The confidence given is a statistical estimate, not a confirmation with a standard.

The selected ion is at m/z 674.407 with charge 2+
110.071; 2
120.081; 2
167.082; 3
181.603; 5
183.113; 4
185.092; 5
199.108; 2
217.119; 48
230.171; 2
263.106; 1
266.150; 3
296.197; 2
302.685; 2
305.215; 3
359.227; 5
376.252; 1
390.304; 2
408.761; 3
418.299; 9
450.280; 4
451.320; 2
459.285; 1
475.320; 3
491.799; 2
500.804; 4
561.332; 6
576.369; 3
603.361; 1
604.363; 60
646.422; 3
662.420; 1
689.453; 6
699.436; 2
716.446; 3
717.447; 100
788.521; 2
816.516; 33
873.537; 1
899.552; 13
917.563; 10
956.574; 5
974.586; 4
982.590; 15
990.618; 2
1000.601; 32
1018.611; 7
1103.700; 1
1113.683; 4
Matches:
1. [+304.2071]-LGEIVTTIPT (prob. 99%)
Modified residues: a TMTpro tag on the N-terminus | Elemental formula: C55[13C]7H107N11[15N]2O19 | Calculated mass: 1346.7982 Da | Matched intensity: 79% | Cleavages seen: 8 of 9 | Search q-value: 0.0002 | Cleavage: one end was not made by the enzyme | Residues whose order the peaks leave open: P9-T10
Ions assigned:
ion	m/z
y2-18	199.108
y2	217.119
whole tag	305.215
a1	390.304
b1	418.299
b2	475.320
a3	576.369
b3	604.363
a4	689.453
b4-18	699.436
b4	717.447
a5	788.521
b5	816.516
b6-18	899.552
b6	917.563
a7	990.618
b7-18	1000.601
b7	1018.611
b8-18	1113.683

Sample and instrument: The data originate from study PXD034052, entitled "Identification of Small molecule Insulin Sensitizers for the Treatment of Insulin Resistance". Sample from Mus musculus. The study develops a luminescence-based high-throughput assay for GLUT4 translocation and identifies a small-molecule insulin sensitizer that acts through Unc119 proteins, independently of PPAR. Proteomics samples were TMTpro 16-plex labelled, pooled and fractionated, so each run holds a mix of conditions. Recorded for this sample: multiplex: pooled TMTpro-16plex channels of mixed experimental conditions. Proteins were cut into peptides with trypsin. How were the spectra acquired? On Orbitrap Eclipse, using HCD.